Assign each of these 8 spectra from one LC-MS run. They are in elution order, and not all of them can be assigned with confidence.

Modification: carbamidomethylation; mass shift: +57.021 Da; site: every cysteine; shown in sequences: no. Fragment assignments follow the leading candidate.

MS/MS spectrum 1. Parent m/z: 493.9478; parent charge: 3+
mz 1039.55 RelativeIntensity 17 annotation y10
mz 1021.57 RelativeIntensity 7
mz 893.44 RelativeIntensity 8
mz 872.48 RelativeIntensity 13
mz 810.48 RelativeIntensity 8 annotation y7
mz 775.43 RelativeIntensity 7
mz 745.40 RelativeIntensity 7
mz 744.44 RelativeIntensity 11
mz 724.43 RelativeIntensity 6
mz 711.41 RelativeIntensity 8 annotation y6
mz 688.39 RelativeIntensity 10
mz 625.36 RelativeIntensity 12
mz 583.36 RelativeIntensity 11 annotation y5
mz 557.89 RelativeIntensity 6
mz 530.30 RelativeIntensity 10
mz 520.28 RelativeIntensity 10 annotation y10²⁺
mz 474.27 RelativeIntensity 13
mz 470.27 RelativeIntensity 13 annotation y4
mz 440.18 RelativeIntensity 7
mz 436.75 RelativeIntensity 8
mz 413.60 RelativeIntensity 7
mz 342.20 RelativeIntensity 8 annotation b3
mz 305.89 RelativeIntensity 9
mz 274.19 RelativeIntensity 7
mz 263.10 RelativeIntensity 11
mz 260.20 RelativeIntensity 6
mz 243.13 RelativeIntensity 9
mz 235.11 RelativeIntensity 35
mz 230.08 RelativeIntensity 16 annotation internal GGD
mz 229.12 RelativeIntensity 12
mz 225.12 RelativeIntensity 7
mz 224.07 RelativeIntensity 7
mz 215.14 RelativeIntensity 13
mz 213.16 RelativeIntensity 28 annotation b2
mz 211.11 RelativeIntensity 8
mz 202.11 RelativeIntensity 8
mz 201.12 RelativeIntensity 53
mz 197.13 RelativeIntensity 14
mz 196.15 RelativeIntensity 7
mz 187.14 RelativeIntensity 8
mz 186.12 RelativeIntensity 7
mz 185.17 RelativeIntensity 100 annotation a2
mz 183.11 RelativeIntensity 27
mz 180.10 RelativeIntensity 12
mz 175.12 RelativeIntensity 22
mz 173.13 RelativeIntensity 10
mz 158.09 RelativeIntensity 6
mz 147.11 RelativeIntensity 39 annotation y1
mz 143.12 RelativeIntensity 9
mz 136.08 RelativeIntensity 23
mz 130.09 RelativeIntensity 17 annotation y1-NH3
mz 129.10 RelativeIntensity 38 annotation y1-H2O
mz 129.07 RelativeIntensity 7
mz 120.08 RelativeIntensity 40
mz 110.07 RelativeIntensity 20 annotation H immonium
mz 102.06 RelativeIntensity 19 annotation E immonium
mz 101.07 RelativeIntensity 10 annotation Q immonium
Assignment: LVEVGGDVQLHSVK, 90%
Mods: none | Intensity explained: 42% | Observed mass: 1478.822 Da | Stretches of unproven order: L1-V2, G5-D7, H11-V13

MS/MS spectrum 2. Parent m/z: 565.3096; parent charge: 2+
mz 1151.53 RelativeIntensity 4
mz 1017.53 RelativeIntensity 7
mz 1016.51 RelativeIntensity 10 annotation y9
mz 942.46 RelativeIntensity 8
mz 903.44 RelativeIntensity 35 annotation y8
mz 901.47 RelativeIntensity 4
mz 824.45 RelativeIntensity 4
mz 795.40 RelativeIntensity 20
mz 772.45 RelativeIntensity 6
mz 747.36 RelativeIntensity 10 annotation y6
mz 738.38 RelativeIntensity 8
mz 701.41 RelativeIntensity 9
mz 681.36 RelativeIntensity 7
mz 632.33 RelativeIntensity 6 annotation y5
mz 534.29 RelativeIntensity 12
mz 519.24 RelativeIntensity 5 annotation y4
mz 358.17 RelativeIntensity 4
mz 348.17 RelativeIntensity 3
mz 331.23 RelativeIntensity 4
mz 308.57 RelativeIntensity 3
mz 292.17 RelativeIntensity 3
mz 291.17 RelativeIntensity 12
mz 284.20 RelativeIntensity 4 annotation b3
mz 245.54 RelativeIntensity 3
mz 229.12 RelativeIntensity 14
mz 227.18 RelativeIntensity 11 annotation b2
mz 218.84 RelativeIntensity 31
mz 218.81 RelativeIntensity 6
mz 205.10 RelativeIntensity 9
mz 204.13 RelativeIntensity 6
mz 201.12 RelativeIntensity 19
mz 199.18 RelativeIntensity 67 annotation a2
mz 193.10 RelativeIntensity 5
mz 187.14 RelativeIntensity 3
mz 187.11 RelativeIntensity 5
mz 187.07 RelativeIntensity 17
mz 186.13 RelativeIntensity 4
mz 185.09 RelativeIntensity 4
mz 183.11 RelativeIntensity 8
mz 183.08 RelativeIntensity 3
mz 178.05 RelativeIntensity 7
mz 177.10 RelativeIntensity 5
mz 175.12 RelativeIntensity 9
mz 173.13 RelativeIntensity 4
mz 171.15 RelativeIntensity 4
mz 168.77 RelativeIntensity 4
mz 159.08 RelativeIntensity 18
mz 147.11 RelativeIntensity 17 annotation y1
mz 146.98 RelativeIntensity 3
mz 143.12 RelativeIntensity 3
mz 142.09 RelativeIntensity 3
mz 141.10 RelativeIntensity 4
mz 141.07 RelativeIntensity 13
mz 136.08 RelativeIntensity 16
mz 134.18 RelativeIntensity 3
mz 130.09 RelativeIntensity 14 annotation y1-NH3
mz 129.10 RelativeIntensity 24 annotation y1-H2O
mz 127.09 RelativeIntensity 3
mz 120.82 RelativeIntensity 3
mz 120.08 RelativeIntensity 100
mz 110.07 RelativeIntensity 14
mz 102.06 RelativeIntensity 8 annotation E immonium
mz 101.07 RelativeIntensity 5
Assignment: IIGVDINEEK, 99%
Mods: none | Intensity explained: 31% | Observed mass: 1128.605 Da | Stretches of unproven order: N7-E9

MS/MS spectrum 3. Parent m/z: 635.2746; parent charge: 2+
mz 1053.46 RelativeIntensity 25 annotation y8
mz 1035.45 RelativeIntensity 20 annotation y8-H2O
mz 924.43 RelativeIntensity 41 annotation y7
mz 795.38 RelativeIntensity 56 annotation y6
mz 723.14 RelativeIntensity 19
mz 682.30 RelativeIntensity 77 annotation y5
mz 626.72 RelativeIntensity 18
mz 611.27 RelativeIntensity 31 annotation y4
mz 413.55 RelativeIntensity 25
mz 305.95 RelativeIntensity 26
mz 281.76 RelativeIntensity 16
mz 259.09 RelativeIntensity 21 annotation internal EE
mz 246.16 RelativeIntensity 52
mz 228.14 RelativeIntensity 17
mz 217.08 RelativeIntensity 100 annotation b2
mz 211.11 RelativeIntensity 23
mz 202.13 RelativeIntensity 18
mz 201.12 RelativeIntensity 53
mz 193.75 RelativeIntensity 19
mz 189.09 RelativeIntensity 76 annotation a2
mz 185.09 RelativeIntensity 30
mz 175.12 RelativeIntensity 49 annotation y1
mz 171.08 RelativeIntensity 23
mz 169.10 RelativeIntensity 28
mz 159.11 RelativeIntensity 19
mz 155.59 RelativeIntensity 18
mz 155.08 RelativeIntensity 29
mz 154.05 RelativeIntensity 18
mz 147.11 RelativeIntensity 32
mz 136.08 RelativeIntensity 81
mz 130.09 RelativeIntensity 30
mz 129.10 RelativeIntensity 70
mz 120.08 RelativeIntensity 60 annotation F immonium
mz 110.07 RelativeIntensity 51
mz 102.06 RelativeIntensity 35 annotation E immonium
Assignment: SEEELAECFR, 99%
Mods: only the fixed ones | Intensity explained: 45% | Observed mass: 1268.535 Da | Stretches of unproven order: S1-E2, E7-F9

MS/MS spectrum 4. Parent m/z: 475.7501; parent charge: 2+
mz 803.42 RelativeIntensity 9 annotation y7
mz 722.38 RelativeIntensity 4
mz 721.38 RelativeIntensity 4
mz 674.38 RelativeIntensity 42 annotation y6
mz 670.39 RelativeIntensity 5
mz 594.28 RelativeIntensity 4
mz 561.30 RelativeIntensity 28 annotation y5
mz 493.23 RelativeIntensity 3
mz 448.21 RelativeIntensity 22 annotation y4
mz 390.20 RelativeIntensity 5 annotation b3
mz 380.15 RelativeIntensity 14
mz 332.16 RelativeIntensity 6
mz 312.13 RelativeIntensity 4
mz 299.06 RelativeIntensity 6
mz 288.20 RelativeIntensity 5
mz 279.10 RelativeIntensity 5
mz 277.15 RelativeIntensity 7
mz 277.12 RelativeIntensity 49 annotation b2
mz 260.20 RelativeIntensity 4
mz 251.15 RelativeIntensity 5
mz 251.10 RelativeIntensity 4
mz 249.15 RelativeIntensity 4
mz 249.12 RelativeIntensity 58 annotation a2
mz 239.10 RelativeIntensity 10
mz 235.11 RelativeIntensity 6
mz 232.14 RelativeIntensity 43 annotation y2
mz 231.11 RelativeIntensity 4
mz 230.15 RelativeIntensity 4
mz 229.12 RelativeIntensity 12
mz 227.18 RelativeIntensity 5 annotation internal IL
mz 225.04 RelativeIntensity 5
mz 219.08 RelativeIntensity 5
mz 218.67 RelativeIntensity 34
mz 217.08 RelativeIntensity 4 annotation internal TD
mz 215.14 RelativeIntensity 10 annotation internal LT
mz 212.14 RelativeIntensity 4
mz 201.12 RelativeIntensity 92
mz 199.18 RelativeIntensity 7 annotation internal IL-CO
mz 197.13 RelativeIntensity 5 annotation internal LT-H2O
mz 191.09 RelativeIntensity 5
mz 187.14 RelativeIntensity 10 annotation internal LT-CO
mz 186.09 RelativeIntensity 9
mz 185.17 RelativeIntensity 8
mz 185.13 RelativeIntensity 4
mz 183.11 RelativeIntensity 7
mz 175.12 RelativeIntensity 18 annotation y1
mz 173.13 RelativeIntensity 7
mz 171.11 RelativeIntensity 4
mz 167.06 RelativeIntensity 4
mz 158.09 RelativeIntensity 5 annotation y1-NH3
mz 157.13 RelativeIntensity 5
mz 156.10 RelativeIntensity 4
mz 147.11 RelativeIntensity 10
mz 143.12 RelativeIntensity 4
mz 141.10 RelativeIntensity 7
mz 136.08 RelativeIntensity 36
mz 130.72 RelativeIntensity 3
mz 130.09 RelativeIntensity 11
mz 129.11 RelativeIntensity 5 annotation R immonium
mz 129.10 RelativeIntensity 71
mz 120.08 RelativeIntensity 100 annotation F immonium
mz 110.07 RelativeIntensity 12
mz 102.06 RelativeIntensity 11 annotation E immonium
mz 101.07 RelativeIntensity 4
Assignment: FEILTDGR, 99%
Mods: none | Intensity explained: 48% | Observed mass: 949.486 Da | Stretches of unproven order: T5-D6

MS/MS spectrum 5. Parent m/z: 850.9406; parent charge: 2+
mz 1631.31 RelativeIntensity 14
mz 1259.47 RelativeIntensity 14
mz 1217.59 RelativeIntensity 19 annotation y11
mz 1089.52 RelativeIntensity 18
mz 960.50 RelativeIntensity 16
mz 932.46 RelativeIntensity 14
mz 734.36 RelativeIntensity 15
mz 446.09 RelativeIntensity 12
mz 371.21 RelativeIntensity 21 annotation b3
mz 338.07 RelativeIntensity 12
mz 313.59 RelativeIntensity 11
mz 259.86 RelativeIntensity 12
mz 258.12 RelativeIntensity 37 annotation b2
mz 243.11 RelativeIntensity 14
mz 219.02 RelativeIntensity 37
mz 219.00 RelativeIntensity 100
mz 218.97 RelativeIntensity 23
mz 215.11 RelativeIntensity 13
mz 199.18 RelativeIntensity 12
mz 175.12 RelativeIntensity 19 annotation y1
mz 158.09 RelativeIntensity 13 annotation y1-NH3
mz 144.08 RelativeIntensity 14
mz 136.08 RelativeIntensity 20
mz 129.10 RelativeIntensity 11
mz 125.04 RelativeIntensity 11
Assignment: WALLQEQSQNTGVAR, 90%
Mods: none | Intensity explained: 22% | Observed mass: 1699.867 Da | Stretches of unproven order: W1-A2, Q5-A14

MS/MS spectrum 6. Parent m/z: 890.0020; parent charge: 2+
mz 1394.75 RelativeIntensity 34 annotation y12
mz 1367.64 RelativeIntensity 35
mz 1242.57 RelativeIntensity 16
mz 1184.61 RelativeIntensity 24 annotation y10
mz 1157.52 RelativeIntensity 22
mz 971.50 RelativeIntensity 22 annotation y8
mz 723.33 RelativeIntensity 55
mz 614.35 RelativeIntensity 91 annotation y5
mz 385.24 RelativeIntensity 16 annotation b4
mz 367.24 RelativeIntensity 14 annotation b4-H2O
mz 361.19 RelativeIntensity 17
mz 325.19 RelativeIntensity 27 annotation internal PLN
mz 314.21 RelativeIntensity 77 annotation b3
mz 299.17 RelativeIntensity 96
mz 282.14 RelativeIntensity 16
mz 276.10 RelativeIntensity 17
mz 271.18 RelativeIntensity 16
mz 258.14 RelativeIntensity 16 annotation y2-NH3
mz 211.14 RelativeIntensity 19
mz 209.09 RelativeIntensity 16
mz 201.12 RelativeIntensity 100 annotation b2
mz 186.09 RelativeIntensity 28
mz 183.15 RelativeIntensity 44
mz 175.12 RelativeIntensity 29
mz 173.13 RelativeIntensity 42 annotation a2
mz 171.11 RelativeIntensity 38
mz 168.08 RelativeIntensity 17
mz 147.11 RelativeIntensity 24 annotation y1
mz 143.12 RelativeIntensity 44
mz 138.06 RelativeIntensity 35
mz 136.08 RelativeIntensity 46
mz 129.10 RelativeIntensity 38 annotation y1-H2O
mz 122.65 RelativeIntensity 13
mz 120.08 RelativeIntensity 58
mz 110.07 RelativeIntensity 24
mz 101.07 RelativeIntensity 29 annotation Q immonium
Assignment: SLLAPLNVELDPEIQK, 90%
Mods: none | Intensity explained: 44% | Observed mass: 1777.989 Da | Stretches of unproven order: S1-L2, P5-L6, N7-V8, E9-D11, P12-Q15

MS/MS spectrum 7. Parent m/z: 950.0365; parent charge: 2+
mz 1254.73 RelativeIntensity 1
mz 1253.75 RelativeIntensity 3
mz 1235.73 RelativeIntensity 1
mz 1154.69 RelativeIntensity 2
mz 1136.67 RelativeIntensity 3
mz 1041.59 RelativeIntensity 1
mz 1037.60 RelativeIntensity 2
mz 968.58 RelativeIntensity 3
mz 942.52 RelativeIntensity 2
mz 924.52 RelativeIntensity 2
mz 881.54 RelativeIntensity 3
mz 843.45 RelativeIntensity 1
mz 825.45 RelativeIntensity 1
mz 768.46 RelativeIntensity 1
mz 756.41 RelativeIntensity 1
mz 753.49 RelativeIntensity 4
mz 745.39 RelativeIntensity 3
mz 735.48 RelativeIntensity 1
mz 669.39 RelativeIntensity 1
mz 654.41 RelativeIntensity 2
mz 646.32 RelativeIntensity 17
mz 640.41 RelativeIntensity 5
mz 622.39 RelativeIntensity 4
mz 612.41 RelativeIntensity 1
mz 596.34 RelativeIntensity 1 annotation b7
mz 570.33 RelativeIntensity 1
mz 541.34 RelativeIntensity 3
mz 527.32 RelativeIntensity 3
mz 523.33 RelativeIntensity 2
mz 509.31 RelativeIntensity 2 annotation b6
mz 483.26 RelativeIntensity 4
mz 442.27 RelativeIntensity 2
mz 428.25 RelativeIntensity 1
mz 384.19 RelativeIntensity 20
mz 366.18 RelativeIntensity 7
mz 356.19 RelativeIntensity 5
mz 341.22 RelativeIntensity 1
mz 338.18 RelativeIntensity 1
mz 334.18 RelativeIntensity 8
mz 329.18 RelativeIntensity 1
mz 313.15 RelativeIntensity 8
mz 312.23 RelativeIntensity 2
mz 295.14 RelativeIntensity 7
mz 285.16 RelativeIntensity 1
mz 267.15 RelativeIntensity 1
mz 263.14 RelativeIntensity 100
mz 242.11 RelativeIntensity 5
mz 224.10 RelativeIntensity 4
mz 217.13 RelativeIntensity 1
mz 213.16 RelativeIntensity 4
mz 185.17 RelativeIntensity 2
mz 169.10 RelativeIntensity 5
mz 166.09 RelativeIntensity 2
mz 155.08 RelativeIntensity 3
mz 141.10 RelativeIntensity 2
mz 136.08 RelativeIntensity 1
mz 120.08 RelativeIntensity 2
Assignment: AAAPVVSVPCIPPHRLSK, 60%
Observed mass: 1898.058 Da

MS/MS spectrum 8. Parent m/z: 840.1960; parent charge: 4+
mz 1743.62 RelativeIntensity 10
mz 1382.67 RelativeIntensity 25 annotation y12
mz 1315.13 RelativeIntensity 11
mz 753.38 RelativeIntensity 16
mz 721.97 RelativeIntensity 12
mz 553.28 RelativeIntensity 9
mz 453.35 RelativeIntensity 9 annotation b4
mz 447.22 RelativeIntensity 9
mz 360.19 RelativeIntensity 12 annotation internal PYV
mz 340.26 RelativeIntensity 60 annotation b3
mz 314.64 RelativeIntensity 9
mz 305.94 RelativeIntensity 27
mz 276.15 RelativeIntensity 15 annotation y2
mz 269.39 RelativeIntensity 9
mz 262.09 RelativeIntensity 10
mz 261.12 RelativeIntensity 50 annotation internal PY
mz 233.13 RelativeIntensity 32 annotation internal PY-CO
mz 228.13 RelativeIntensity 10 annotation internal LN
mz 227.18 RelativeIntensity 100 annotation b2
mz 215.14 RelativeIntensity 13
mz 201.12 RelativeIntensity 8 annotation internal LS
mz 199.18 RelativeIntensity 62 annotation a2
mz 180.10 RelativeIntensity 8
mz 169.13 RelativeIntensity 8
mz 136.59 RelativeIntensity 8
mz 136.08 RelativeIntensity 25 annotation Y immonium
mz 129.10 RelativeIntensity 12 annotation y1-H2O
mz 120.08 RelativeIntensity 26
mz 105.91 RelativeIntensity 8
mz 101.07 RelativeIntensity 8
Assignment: ILLLPYVSSELNM[+15.9949]IIM[+15.9949]LPDEHVELSTVEK, 60%
Observed mass: 3356.755 Da

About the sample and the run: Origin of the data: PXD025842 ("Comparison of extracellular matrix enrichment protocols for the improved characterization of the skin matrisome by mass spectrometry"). Biological source: Mus musculus. Sample conditions: material: back skin; extract: enzymatic decellularization (phospholipase A2). Protein digestion was performed with trypsin. Source instrument: Q Exactive HF.